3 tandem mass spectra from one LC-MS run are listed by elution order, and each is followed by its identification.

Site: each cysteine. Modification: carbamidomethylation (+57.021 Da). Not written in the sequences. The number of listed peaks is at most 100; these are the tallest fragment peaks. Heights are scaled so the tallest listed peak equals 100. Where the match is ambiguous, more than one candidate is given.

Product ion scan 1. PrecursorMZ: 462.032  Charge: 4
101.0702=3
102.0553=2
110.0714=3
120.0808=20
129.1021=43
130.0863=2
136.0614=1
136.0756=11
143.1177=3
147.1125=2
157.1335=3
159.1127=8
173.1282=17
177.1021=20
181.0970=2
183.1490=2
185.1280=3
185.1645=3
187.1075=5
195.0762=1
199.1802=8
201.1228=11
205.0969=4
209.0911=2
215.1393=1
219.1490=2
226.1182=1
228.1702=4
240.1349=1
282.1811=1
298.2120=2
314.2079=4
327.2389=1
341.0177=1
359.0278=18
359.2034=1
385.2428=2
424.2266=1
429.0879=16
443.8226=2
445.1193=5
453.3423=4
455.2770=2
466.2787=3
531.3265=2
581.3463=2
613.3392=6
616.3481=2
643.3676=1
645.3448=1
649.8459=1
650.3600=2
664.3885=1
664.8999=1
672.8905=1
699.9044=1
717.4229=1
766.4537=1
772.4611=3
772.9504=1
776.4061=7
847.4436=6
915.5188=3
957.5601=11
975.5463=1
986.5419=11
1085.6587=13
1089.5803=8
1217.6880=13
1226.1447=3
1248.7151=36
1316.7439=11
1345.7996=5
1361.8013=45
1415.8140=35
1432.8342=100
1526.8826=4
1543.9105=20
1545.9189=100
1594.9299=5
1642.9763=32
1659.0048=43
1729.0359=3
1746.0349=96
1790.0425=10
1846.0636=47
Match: VSLLALYKGKKERPRS
Reliability: secure
Other possibilities: nothing close
Monoisotopic mass: 1844.0996 Da
Species: Mus musculus
Observed mass: 1844.099 Da
Order not shown by the fragments: G9-R13, P14-S16
Fragment annotation: 359.2034 (y3) | 957.5601 (y8) | 1085.6587 (y9) | 1248.7151 (y10) | 1361.8013 (y11) | 1432.8342 (y12) | 1545.9189 (y13) | 1659.0048 (y14) | 1746.0349 (y15) | 187.1075 (b2) | 616.3481 (y10-NH3²⁺) | 672.8905 (y11-NH3²⁺) | 1415.8140 (y12-NH3) | 282.1811 (b3-H2O) | 159.1127 (a2) | 157.1335 (int. LA-CO) | 173.1282 (int. SL-CO) | 185.1280 (int. LA) | 201.1228 (int. SL) | 298.2120 (int. LLA) | 314.2079 (int. SLL) | 385.2428 (int. SLLA) | 102.0553 (immonium E) | 136.0756 (immonium Y)
Probable co-eluting peptide: GFVKVVKNKAYFKRY, 4+, precursor 462.52. Ions: 205.0969 (b2) | 466.2787 (y3) | 531.3265 (b5) | 776.4061 (y5) | 847.4436 (y6) | 975.5463 (y7) | 1089.5803 (y8) | 1316.7439 (y10) | 1543.9105 (y12) | 1642.9763 (y13) | 1790.0425 (y14)

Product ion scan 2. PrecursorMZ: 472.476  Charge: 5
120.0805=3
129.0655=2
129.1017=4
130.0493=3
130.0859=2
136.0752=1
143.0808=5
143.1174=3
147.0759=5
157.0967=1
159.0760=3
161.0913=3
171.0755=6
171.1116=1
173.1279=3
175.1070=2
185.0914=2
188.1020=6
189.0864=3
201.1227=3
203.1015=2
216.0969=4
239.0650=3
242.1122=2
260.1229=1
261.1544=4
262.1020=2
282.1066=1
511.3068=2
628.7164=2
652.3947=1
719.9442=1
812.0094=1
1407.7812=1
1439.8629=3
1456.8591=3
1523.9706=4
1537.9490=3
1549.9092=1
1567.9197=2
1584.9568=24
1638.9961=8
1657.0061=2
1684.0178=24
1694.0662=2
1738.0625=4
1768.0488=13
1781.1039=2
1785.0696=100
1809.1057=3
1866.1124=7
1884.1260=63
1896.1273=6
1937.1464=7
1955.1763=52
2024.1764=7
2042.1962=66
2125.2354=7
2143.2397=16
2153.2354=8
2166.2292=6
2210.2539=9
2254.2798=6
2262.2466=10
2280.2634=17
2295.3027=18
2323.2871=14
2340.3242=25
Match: NTTSAVTVKSAIRRLKELKDQ
Reliability: secure
Other possibilities: nothing close
Monoisotopic mass: 2357.3391 Da
Species: Mus musculus
Observed mass: 2357.344 Da
Order not shown by the fragments: N1-T2, S10-K19
Fragment annotation: 147.0759 (y1) | 262.1020 (y2) | 1456.8591 (y12) | 1584.9568 (y13) | 1684.0178 (y14) | 1785.0696 (y15) | 1884.1260 (y16) | 628.7164 (y16³⁺) | 1955.1763 (y17) | 652.3947 (y17³⁺) | 2042.1962 (y18) | 2143.2397 (y19) | 216.0969 (b2) | 129.0655 (y1-H2O) | 130.0493 (y1-NH3) | 1567.9197 (y13-NH3) | 1768.0488 (y15-NH3) | 1866.1124 (y16-H2O) | 1937.1464 (y17-H2O) | 2024.1764 (y18-H2O) | 2125.2354 (y19-H2O) | 188.1020 (a2) | 143.1174 (int. AV-CO) | 159.0760 (int. SA) | 161.0913 (int. TS-CO) | 171.0755 (int. TS-H2O) | 171.1116 (int. AV) | 173.1279 (int. VT-CO) | 175.1070 (int. TT-CO) | 185.0914 (int. TT-H2O) | 189.0864 (int. TS) | 201.1227 (int. VT) | 203.1015 (int. TT) | 242.1122 (int. TSA-H2O) | 260.1229 (int. TSA)

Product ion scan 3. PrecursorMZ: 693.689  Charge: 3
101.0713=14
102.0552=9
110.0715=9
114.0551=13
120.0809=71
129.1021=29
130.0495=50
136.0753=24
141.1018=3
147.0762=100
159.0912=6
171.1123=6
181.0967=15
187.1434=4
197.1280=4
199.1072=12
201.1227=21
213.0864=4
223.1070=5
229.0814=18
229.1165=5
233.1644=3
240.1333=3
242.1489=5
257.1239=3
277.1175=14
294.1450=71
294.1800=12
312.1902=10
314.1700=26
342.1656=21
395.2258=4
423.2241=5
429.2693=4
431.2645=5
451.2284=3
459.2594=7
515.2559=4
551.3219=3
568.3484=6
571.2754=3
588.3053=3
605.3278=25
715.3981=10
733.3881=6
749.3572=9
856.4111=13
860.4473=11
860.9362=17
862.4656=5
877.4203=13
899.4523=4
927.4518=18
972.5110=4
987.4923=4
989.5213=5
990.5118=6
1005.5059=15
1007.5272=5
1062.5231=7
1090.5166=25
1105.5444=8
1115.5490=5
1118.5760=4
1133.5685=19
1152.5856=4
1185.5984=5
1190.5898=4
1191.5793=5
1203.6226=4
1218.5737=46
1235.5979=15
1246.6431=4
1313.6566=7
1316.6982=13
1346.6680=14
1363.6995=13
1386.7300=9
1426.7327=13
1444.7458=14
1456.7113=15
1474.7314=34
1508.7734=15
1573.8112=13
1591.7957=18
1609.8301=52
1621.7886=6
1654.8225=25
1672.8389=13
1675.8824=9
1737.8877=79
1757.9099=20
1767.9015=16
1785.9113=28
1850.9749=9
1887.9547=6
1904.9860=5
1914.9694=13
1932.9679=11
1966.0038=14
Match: (+42.01)-ADIQTERAYQKQPTIFQ
Reliability: secure
Other possibilities: nothing close
Monoisotopic mass: 2078.0433 Da
Species: Mus musculus
Observed mass: 2078.045 Da
Order not shown by the fragments: E6-R7, P13-T14
Fragment annotation: 147.0762 (y1) | 294.1450 (y2) | 605.3278 (y5) | 733.3881 (y6) | 1508.7734 (y12) | 1609.8301 (y13) | 1737.8877 (y14) | 1850.9749 (y15) | 1966.0038 (y16) | 114.0551 (b1) | 229.0814 (b2) | 342.1656 (b3) | 571.2754 (b5) | 856.4111 (b7) | 927.4518 (b8) | 1090.5166 (b9) | 1218.5737 (b10) | 1346.6680 (b11) | 1474.7314 (b12) | 1672.8389 (b14) | 1785.9113 (b15) | 1932.9679 (b16) | 130.0495 (y1-NH3) | 277.1175 (y2-NH3) | 588.3053 (y5-NH3) | 972.5110 (y8-NH3) | 860.4473 (y14-H2O²⁺) | 860.9362 (y14-NH3²⁺) | 1456.7113 (b12-H2O) | 1654.8225 (b14-H2O) | 1767.9015 (b15-H2O) | 1914.9694 (b16-H2O) | 314.1700 (a3) | 899.4523 (a8) | 1062.5231 (a9) | 1757.9099 (a15) | 1904.9860 (a16) | 171.1123 (int. PT-CO) | 181.0967 (int. PT-H2O) | 199.1072 (int. PT) | 201.1227 (int. DI-CO) | 229.1165 (int. DI) | 242.1489 (int. IQ) | 294.1800 (int. PTI-H2O) | 312.1902 (int. PTI) | 459.2594 (int. PTIF) | 515.2559 (int. QTER) | 101.0713 (immonium Q) | 102.0552 (immonium E) | 120.0809 (immonium F) | 136.0753 (immonium Y)

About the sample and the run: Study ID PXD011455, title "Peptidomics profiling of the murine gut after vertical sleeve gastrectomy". Species: Mus musculus. Sample conditions: extract: 80% acetonitrile supernatant, HLB solid phase extraction, reduced and alkylated peptides. Digestion enzyme: none used. MS/MS acquired on Q Exactive.